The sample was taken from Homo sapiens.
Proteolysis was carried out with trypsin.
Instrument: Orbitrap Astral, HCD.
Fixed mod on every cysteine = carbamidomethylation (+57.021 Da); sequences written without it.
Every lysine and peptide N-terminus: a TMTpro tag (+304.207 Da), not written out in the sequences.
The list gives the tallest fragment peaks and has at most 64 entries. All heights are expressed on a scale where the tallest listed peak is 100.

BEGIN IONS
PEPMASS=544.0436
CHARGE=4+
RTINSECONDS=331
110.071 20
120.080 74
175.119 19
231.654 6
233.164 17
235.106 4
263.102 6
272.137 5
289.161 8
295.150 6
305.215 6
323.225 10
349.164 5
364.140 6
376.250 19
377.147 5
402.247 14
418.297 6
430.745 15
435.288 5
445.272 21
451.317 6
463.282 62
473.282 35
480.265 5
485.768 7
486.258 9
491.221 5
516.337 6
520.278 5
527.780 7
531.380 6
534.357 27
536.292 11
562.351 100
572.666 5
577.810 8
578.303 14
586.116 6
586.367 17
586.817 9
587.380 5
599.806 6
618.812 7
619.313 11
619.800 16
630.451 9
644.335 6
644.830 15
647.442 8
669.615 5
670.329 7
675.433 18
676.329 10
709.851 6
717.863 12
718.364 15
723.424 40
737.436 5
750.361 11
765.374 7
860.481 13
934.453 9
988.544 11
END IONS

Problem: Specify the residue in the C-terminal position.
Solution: Arginine, R.

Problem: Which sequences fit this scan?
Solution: ASVLFDTM[Oxidation]QHHLALNR, 99%

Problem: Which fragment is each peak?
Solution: 562.351 [b3], 120.080 [imm. F], 463.282 [b2], 723.424 [y6], 473.282 [y4], 534.357 [a3], 445.272 [b2-H2O], 110.071 [imm. H], 376.250 [b1], 175.119 [y1], 675.433 [b4], 586.367 [y5], 430.745 [y7++], 402.247 [y3], 860.481 [y7], 988.544 [y8], 676.329 [y11++], 486.258 [y8-NH3++], 586.817 [y10-CH4SO++], 289.161 [y2], 647.442 [a4], 618.812 [y10++], 263.102 [internal FD], 305.215 [intact tag], 272.137 [y2-NH3], 377.147 [internal TM[Oxidation]Q], 435.288 [a2], 235.106 [internal FD-CO]

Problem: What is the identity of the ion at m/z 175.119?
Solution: m/z 175.119 is due to y1, that is, the last residue (R), charge 1+.

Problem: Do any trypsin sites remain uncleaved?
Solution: The peptide contains none.

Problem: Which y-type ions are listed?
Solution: y1, y2, y3, y4, y5, y6, y7, y8, y10 and y11.

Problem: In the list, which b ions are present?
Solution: b1, b2, b3 and b4.